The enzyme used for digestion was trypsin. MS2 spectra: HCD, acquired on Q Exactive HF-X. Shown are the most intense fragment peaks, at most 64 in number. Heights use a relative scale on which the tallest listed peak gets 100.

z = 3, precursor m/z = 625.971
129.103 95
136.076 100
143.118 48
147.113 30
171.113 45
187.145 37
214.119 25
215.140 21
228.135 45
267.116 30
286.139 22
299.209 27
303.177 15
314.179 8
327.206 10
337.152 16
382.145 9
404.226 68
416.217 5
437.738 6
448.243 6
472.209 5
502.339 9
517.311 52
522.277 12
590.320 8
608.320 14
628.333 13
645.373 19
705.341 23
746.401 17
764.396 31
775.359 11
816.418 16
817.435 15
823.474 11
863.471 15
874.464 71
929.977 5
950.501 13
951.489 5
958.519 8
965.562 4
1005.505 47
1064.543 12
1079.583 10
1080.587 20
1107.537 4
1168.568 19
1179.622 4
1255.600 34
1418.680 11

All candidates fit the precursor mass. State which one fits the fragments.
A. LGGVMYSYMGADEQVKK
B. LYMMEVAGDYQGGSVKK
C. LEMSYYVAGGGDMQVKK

A = LGGVMYSYMGADEQVKK.

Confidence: 0.99
Peaks accounted for:
imm(Y) 136.08
y1-H2O 129.10
y8 874.46
a2 143.12
y9 1005.51
b3 228.14
b2 171.11
y11 1255.60
y1 147.11
a4 299.21
int(GGV) 214.12
y10 1168.57
y6 746.40
y7 817.44
y12 1418.68
y13^2+ 775.36
b4 327.21
y4 502.34
int(MYS) 382.15
y8^2+ 437.74
int(DEQV) 472.21
Probably mixed in: SKAEAESLYQSKYEELQITAGR [z=4] - y3 303.18, y4 404.23, b4 416.22, y5 517.31, y6 645.37, b10 1107.54